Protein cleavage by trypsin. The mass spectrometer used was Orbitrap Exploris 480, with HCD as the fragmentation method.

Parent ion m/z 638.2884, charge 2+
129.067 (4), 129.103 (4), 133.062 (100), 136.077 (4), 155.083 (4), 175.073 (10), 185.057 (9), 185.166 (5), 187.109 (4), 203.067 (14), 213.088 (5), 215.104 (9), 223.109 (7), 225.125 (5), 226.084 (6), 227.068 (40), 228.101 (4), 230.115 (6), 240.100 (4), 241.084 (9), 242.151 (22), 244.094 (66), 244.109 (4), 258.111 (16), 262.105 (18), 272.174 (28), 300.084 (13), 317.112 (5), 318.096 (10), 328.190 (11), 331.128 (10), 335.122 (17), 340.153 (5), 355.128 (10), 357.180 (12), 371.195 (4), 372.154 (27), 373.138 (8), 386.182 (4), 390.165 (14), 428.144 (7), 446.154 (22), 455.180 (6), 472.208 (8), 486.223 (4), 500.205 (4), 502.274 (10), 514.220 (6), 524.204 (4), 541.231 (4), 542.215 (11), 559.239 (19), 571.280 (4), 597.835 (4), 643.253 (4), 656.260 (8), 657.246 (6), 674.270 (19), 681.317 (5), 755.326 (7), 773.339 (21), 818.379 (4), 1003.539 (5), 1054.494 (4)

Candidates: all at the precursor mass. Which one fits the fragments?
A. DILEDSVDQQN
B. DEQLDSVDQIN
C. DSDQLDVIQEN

Candidate C, DSDQLDVIQEN.

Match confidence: 0.99
Matched peaks: 133.062 y1; 175.073 a2; 185.057 b2-H2O; 187.109 internal DV-CO; 203.067 b2; 215.104 internal DV; 230.115 internal QE-CO; 240.100 internal QE-H2O; 242.151 internal QL; 244.094 y2-H2O; 258.111 internal QE; 262.105 y2; 300.084 b3-H2O; 318.096 b3; 328.190 internal LDV; 331.128 internal SDQ; 357.180 internal DQL; 371.195 internal IQE; 372.154 y3-H2O; 373.138 y3-NH3; 390.165 y3; 428.144 b4-H2O; 446.154 b4; 472.208 internal DQLD; 486.223 y4-NH3; 541.231 b5-H2O; 542.215 b5-NH3; 559.239 b5; 656.260 b6-H2O; 657.246 b6-NH3; 674.270 b6; 755.326 b7-H2O; 773.339 b7